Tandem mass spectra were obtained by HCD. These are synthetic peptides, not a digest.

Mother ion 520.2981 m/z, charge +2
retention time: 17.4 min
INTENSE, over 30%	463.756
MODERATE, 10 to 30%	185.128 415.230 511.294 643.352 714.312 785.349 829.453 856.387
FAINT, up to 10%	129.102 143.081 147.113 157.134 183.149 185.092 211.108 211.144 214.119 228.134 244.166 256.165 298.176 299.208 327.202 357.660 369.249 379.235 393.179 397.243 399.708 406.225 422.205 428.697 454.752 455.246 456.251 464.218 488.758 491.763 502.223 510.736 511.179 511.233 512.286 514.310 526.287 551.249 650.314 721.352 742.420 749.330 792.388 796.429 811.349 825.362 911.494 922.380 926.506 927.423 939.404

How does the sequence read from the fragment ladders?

The neutral mass calculated from the precursor m/z 520.2981 and charge 2+ is 1038.582 Da.

y series, C-terminal end first, starting from the mass of water plus a proton (19.018):
y1 147.113: +128.095 = K
y2 244.166: +97.053 = P
y4 514.310: +270.144 = a gap consistent with N + R
y5 643.352: +129.042 = E
y6 742.420: +99.068 = V
y7 829.453: +87.033 = S
y8 926.506: +97.053 = P
Beyond the last y ion, up to the whole peptide (MH+): 113.08 = L/I

b series, N-terminal end first, starting from the mass of a proton (1.007):
b2 211.144: +210.137 = a gap consistent with L/I + P
b3 298.176: +87.032 = S
b4 397.243: +99.067 = V
b5 526.287: +129.044 = E
b7 796.429: +270.142 = a gap consistent with N + R
(MH+ - H2O) less the final b ion: 225.15 = a gap consistent with K + P

Sequence with mass gaps: LPSVE<gap 270.142>PK. I and L are not distinguished.

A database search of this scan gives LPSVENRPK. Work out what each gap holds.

- NR: calculated 270.144, observed 270.142
Peptide mass: 1038.582 Da (calculated).

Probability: 99%
Ion assignments: 129.102 = y1-H2O; 147.113 = y1; 183.149 = a2; 185.092 = internal PS; 211.144 = b2; 244.166 = y2; 298.176 = b3; 369.249 = a4; 379.235 = b4-H2O; 397.243 = b4; 406.225 = y7-H2O^2; 415.230 = y7^2; 454.752 = y8-H2O^2; 455.246 = y8-NH3^2; 463.756 = y8^2; 511.294 = prec-H2O^2; 514.310 = y4; 526.287 = b5; 643.352 = y5; 742.420 = y6; 796.429 = b7; 829.453 = y7; 926.506 = y8